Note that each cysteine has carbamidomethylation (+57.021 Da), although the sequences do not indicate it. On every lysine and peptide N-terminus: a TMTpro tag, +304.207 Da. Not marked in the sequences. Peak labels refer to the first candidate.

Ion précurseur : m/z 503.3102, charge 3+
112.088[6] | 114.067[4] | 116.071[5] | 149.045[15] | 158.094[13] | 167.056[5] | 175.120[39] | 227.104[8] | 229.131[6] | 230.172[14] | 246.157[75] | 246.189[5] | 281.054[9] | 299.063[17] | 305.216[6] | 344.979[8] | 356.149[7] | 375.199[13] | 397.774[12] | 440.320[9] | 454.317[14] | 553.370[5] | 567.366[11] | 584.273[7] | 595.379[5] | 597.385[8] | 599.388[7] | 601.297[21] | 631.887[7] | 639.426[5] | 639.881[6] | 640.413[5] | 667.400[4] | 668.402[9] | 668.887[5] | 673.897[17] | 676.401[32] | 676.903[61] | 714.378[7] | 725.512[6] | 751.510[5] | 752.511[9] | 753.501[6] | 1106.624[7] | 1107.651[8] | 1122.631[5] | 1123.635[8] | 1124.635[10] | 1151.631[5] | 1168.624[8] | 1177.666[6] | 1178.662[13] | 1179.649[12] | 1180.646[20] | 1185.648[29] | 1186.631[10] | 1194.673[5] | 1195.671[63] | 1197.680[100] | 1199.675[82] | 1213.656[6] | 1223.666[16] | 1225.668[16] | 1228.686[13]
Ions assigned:
* 175.120 = y1
* 246.157 = y2
* 375.199 = y3
* 601.297 = y5
* 714.378 = y6
* 397.774 = b2²⁺
* 454.317 = b3²⁺
* 567.366 = b5²⁺
* 631.887 = b6²⁺
* 667.400 = b7²⁺
* 158.094 = y1-NH3
* 229.131 = y2-NH3
* 584.273 = y5-NH3
* 356.149 = PEE internal
* 112.088 = imm. R-NH3
* 305.216 = intact tag
First choice: GKLPEEAR
Posterior probability: 99%
PTMs: only the fixed ones; Formula: C54[13C]14H116N14[15N]4O19; Mass error: +4.8 ppm; Share of listed intensity explained: 25%; Bond coverage: 5 of 7; Residues whose order the peaks leave open: G1-K2, P4-E5

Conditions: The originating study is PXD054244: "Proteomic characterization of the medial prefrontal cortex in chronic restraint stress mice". The sample derives from Mus musculus. Proteolysis was carried out with trypsin. The instrument was Orbitrap Fusion Lumos.